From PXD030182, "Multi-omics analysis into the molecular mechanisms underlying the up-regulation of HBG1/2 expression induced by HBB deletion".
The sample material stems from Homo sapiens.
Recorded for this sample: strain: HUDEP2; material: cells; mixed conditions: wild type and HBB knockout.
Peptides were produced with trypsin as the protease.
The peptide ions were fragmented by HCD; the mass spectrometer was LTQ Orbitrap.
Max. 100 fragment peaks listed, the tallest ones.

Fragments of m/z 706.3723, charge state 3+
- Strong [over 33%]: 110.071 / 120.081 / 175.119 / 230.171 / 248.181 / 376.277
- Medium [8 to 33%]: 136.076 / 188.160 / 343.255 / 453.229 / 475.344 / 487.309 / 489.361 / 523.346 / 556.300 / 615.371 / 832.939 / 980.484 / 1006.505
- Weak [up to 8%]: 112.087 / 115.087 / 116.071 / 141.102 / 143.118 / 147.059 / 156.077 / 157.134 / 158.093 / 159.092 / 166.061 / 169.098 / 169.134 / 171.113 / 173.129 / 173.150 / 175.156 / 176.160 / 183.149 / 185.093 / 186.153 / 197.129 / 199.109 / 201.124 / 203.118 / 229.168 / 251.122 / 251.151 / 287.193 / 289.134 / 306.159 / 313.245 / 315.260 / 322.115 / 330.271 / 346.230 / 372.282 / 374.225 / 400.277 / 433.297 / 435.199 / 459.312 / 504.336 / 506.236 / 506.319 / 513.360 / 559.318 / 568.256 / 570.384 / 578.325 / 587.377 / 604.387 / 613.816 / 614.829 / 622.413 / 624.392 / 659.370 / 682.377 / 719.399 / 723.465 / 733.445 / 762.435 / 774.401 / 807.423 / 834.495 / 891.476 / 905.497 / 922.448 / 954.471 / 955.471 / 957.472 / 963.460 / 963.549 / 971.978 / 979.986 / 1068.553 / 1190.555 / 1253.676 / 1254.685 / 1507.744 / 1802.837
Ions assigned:
y1 +R	175.119
y2 +M	306.159
y3 +F	453.229
y4 +D	568.256
y6^2 +K(+229.16)W	556.300
y7^2 +D	613.816
b1 +(+229.16)-G	287.193
b2 +S	374.225
b3 +L	487.309
b4 +Q	615.371
b5 +F	762.435
b6 +E	891.476
b7 +D	1006.505
b10^2 +K(+229.16)WD	832.939
y1-17	158.093
y2-17	289.134
a2	346.230
a3	459.312
int(DK(+229.16)W)	659.370
int(DK(+229.16)WD)	774.401
imm(R-17)	112.087
imm(F)	120.081
imm(W)	159.092
whole tag	230.171
Shortlist: {"(+229.16)-GSLQFEDK(+229.16)WDFMR": "99%"}
Modified residues: a TMT 6/10/11-plex tag on the N-terminus and a TMT 6/10/11-plex tag on K8; Molecular formula: C91[13C]8H147N21[15N]2O26S; Monoisotopic mass: 2116.0817 Da; Precursor error: +6.3 ppm; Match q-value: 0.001; Source protein: Cullin-5 (CUL5, Q93034); Position in protein: 11-23; Organism: Homo sapiens; Precursor neutral mass: 2116.095 Da; Residues the ladder does not order: K8-W9